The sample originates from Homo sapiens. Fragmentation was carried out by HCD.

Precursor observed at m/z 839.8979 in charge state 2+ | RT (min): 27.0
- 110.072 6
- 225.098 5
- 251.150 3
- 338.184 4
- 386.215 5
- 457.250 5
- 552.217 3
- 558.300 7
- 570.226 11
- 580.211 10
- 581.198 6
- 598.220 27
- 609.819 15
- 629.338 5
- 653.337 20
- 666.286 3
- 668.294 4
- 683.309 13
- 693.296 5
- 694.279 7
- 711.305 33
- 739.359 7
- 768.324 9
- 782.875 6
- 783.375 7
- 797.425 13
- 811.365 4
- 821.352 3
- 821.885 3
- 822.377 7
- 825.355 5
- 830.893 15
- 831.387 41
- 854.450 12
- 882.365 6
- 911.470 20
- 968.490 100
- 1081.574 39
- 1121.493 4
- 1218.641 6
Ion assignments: 968.490 (y12) | 831.387 (prec-NH3++) | 1081.574 (y13) | 711.305 (b7) | 598.220 (b6) | 911.470 (y11) | 653.337 (y15++) | 609.819 (y14++) | 830.893 (prec-H2O++) | 797.425 (y9) | 683.309 (a7) | 854.450 (y10) | 570.226 (a6) | 580.211 (b6-H2O) | 768.324 (b8) | 558.300 (y6) | 783.375 (y18++ isotope) | 694.279 (b7-NH3) | 739.359 (y17++) | 110.072 (Imm-H) | 882.365 (b10) | 782.875 (y18++) | 581.198 (b6-NH3) | 1218.641 (y14) | 386.215 (y4) | 629.338 (y7) | 693.296 (b7-H2O) | 225.098 (int(SH)) | 825.355 (b9) | 457.250 (y5) | 338.184 (int(SHL)) | 1121.493 (b13) | 251.150 (int(HL))
Putative peptide: NSGDSHLGGGPAATAGGPR
P(correct): 0.99
PTMs: none
Explained intensity: 95%
Cleavages seen: 13 of 18
Protein match: Sex comb on midleg-like protein 4 (SCML4, Q8N228)
Protein's organism: Homo sapiens
Precursor neutral mass: 1677.781 Da
Order not shown by the fragments: G3-D4, P11-A12, G16-R19